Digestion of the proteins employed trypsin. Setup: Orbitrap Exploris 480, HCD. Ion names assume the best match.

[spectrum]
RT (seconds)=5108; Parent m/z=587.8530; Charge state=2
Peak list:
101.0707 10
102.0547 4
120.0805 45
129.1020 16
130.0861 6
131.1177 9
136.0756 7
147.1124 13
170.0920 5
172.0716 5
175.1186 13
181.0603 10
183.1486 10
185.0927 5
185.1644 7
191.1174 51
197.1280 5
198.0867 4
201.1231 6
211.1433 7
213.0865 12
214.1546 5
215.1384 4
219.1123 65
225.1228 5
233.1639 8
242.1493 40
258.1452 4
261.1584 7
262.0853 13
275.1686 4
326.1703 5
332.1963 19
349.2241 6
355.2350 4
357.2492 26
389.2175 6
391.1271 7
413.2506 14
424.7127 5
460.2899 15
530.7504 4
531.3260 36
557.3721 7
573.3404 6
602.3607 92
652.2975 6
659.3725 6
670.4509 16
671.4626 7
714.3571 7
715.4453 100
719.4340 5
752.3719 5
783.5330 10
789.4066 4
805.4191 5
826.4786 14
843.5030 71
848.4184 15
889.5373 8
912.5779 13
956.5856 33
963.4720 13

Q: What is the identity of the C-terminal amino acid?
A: Arginine, i.e. R.

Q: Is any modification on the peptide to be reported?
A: No reportable modification.

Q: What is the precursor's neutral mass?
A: 1173.691 Da, the result of (m/z minus 1.00728) times 2.

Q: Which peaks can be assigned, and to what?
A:
175.1186,y1+
460.2899,y4+
531.3260,y5+
602.3607,y6+
715.4453,y7+
843.5030,y8+
956.5856,y9+
219.1123,b2+
332.1963,b3+
573.3404,b5+
349.2241,y7-H2O++
826.4786,y8-NH3+
413.2506,y8-H2O++
191.1174,a2+
214.1546,LQ-CO internal
233.1639,FL-CO internal
242.1493,LQ internal
258.1452,ASV internal
261.1584,FL internal
355.2350,LQL internal
389.2175,FLQ internal
101.0707,immonium Q
120.0805,immonium F

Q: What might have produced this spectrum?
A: AFLQLAASVVR
Conf.: 99%
Runners-up: none in contention

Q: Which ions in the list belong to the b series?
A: b2, b3 and b5.

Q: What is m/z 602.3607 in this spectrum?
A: What appears at m/z 602.3607 is y6+, namely the last 6 residues (AASVVR), charge 1+.